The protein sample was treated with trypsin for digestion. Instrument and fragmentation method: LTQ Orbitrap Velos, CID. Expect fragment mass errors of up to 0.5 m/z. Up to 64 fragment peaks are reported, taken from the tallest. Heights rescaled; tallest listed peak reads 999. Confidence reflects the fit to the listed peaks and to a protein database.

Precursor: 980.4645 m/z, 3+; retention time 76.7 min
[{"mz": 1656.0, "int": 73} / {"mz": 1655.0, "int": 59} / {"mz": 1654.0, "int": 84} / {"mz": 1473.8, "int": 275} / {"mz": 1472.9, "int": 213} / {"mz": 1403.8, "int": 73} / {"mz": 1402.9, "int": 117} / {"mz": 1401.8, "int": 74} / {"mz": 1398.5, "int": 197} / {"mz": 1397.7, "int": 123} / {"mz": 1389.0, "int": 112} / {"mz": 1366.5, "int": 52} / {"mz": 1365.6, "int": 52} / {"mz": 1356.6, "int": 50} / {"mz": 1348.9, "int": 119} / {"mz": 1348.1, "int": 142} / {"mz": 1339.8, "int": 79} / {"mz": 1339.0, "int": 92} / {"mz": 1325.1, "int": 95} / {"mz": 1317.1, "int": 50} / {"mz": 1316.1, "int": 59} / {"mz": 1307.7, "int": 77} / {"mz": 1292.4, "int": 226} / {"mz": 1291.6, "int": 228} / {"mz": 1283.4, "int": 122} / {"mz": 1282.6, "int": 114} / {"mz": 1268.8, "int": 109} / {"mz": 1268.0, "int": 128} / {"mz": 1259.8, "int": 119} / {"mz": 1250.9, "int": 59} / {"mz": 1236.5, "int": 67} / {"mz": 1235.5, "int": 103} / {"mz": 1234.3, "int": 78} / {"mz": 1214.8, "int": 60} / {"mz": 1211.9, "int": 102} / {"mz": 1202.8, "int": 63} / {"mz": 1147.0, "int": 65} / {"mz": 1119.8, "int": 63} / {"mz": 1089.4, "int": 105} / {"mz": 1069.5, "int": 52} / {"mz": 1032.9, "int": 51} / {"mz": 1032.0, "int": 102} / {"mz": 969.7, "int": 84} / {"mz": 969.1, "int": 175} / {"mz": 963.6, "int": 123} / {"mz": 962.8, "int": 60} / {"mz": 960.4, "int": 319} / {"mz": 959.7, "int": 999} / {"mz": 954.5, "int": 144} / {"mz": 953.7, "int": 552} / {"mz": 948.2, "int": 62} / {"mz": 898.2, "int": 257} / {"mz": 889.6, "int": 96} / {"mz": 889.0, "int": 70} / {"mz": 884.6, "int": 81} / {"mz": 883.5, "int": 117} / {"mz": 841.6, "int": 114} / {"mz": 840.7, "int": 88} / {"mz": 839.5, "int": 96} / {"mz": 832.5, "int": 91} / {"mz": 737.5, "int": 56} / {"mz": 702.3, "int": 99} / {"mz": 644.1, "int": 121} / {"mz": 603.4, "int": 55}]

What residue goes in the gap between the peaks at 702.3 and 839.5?
The residue matching the gap of 137.2 is histidine (H), residue mass 137.1.

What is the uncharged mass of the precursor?
Using (m/z − 1.00728) × 3, the mass is 2938.372 Da.

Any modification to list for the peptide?
Yes, it carries oxidation on M15.

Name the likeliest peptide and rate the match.
EYILEDDRYNNIDSM(+15.99)VNHVEDLVK (99%)

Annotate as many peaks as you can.
603.4 is y_5; 702.3 is y_6; 839.5 is y_7; 644.1 is y_11++; 1401.8 is y_12; 1032.0 is y_17++; 1089.4 is y_18++; 1268.0 is y_21++; 1119.8 is b_18++; 1291.6 is b_21++; 1348.1 is b_22++; 953.7 is y_16++ or y_8